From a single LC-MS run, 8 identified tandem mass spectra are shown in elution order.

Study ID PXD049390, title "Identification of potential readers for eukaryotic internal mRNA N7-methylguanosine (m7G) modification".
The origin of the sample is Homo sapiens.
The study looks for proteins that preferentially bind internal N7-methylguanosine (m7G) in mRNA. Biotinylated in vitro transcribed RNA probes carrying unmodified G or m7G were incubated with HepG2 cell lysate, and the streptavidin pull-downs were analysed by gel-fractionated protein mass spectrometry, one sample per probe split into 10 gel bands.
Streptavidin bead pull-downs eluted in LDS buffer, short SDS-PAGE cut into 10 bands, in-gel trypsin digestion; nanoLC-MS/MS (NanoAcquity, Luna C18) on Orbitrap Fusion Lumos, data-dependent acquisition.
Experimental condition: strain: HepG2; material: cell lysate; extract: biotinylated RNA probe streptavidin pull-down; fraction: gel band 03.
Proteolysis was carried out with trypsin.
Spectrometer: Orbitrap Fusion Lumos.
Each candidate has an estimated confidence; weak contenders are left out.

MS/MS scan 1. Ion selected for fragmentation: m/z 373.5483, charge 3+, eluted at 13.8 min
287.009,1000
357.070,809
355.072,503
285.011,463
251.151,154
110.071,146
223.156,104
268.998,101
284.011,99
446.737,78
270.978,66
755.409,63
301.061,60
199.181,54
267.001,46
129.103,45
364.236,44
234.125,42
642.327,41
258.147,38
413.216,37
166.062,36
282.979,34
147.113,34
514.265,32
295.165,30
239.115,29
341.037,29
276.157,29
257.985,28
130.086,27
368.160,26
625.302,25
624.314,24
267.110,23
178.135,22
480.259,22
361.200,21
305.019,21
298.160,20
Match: ILHIQTHEK (strong, 90%)
Calculated monoisotopic mass: 1117.6244 Da
Measured neutral mass: 1117.623 Da
Order taken from the database: none
Interpreted peaks:
  110.071 H immonium
  129.103 y1-H2O
  130.086 y1-NH3
  147.113 y1
  199.181 a2
  258.147 y2-H2O
  276.157 y2
  298.160 y7³⁺
  364.236 b3
  413.216 y3
  446.737 y7²⁺
  514.265 y4
  624.314 y5-H2O
  625.302 y5-NH3
  642.327 y5
  755.409 y6

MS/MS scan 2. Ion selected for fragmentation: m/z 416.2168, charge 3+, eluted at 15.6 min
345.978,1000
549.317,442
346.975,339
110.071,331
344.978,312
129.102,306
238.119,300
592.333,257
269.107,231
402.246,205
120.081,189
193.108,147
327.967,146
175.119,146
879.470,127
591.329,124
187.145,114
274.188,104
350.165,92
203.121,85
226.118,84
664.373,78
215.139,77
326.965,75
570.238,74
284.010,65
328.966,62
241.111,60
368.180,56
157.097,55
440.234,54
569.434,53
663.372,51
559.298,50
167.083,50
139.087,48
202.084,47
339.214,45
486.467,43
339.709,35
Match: HMVSDKFQVR (very strong, 99%)
Calculated monoisotopic mass: 1245.6288 Da
Measured neutral mass: 1245.629 Da
Order taken from the database: H1-M2, S4-D5
Interpreted peaks:
  110.071 H immonium
  120.081 F immonium
  175.119 y1
  241.111 a2
  269.107 b2
  274.188 y2
  339.214 y5²⁺
  350.165 b3-H2O
  368.180 b3
  402.246 y3
  440.234 y7²⁺
  549.317 y4
  570.238 b5
  879.470 y7

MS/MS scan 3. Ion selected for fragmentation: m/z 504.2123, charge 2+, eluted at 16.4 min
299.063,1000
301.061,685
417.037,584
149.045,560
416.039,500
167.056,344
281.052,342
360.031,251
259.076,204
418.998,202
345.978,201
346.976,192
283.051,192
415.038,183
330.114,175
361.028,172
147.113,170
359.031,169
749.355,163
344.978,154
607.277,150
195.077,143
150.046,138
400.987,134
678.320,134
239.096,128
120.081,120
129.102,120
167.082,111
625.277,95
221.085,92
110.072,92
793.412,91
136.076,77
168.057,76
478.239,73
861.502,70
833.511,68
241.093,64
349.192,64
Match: [Gln->pyro-Glu]-QM[Oxidation]AAEEAMK (strong, 90%)
Calculated monoisotopic mass: 1006.4100 Da
Measured neutral mass: 1006.410 Da
Order taken from the database: Q1-M2, A7-M8
Interpreted peaks:
  129.102 y1-H2O
  147.113 y1
  195.077 b2-CH4SO
  259.076 b2
  330.114 b3
  349.192 y3
  478.239 y4
  607.277 y5
  678.320 y6
  749.355 y7

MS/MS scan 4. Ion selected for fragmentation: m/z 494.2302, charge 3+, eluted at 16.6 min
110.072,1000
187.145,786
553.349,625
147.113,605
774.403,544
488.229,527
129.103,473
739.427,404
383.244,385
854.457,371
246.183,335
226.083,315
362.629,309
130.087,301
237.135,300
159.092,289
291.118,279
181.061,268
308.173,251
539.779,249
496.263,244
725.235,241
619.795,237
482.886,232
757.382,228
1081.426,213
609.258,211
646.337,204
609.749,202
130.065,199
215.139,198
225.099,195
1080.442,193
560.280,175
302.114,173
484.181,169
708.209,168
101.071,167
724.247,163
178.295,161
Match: QNC[Carbamidomethyl]SHDWGIHVK (very strong, 99%)
Calculated monoisotopic mass: 1479.6677 Da
Measured neutral mass: 1479.669 Da
Order taken from the database: Q1-N2, G8-I9
Interpreted peaks:
  101.071 a1
  110.072 H immonium
  129.103 y1-H2O
  130.087 y1-NH3
  147.113 y1
  159.092 W immonium
  225.099 b2-H2O
  226.083 b2-NH3
  237.135 int(HV)
  246.183 y2
  302.114 int(DW)
  308.173 int(GIH)
  362.629 b6-H2O²⁺
  383.244 y3
  484.181 b8-H2O²⁺
  488.229 prec-H2O³⁺
  496.263 y8²⁺
  539.779 y9²⁺
  553.349 y5
  609.258 b10-H2O²⁺
  609.749 b10-NH3²⁺
  619.795 y10²⁺
  724.247 b6-H2O
  725.235 b6-NH3
  739.427 y6
  854.457 y7
  1080.442 b9-H2O
  1081.426 b9-NH3

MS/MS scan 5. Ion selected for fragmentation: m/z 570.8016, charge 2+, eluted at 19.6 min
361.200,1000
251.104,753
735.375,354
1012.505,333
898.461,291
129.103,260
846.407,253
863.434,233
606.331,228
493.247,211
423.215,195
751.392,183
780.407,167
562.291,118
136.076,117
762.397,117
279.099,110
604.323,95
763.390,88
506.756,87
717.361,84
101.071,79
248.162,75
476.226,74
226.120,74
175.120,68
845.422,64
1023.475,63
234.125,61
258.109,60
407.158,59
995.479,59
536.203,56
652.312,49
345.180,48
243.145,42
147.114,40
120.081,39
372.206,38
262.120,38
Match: KNFFKDWR (very strong, 99%)
Calculated monoisotopic mass: 1139.5876 Da
Measured neutral mass: 1139.589 Da
Order taken from the database: none
Interpreted peaks:
  120.081 F immonium
  175.120 y1
  226.120 b2-NH3
  234.125 int(NF-CO)
  243.145 b2
  262.120 int(NF)
  361.200 y2
  372.206 b3-H2O
  476.226 y3
  506.756 y7²⁺
  562.291 prec-NH3²⁺
  604.323 y4
  751.392 y5
  762.397 b6-H2O
  780.407 b6
  898.461 y6
  995.479 y7-NH3
  1012.505 y7
Further peaks fit a co-eluting peptide: DYQELMNTK/2 at m/z 571.26, with y1 147.114, y2 248.162, b2 279.099, b3 407.158, y4 493.247, b4 536.203, y5 606.331, y6 735.375, y7 863.434

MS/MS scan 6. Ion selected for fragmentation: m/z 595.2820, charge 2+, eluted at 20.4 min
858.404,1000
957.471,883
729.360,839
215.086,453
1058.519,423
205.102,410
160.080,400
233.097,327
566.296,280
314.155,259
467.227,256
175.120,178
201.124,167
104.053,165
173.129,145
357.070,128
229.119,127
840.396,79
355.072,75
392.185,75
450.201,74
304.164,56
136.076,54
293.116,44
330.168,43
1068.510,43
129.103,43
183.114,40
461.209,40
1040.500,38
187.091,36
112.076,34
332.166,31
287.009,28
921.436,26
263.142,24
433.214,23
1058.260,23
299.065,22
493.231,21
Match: MTVEYVYER (very strong, 99%)
Calculated monoisotopic mass: 1188.5485 Da
Measured neutral mass: 1188.549 Da
Order taken from the database: none
Interpreted peaks:
  104.053 M immonium
  136.076 Y immonium
  173.129 int(TV-CO)
  175.120 y1
  183.114 int(TV-H2O)
  201.124 int(TV)
  205.102 a2
  215.086 b2-H2O
  229.119 int(VE)
  233.097 b2
  263.142 int(YV)
  293.116 int(EY)
  304.164 y2
  314.155 b3-H2O
  330.168 int(TVE)
  332.166 b3
  392.185 int(VEY)
  433.214 a4
  450.201 y3-NH3
  461.209 b4
  467.227 y3
  493.231 int(TVEY)
  566.296 y4
  729.360 y5
  840.396 y6-H2O
  858.404 y6
  957.471 y7
  1058.519 y8

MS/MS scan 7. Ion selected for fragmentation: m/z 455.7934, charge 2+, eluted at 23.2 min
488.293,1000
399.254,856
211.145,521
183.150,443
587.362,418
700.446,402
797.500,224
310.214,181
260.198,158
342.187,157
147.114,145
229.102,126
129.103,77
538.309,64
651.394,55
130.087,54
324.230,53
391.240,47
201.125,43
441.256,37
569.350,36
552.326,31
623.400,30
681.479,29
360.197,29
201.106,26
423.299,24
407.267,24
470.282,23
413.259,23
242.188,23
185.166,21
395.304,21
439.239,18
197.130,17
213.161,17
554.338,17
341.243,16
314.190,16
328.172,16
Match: LPLVPMLK (very strong, 99%)
Calculated monoisotopic mass: 909.5721 Da
Measured neutral mass: 909.572 Da
Order taken from the database: none
Interpreted peaks:
  129.103 y1-H2O
  130.087 y1-NH3
  147.114 y1
  183.150 a2
  185.166 int(LV-CO)
  197.130 int(VP)
  201.106 int(PM-CO)
  211.145 b2
  213.161 int(LV)
  229.102 int(PM)
  242.188 y2-H2O
  260.198 y2
  310.214 int(PLV)
  324.230 b3
  328.172 int(VPM)
  342.187 int(PML)
  391.240 y3
  395.304 a4
  399.254 y7²⁺
  407.267 int(PLVP)
  423.299 b4
  441.256 int(LVPM)
  470.282 y4-H2O
  488.293 y4
  538.309 int(PLVPM)
  587.362 y5
  623.400 a6
  651.394 b6
  700.446 y6
  797.500 y7

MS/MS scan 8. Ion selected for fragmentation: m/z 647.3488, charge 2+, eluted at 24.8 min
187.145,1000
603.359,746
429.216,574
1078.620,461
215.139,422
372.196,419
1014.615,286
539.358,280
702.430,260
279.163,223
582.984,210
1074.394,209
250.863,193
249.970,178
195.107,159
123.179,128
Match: [Gln->pyro-Glu]-QFLGYVPIM[Oxidation]VK (strong, 90%)
Calculated monoisotopic mass: 1292.6839 Da
Measured neutral mass: 1292.683 Da
Order taken from the database: Q1-L3, P7-K11
Interpreted peaks:
  372.196 b3
  429.216 b4
  539.358 y5-CH4SO
  603.359 y5
  702.430 y6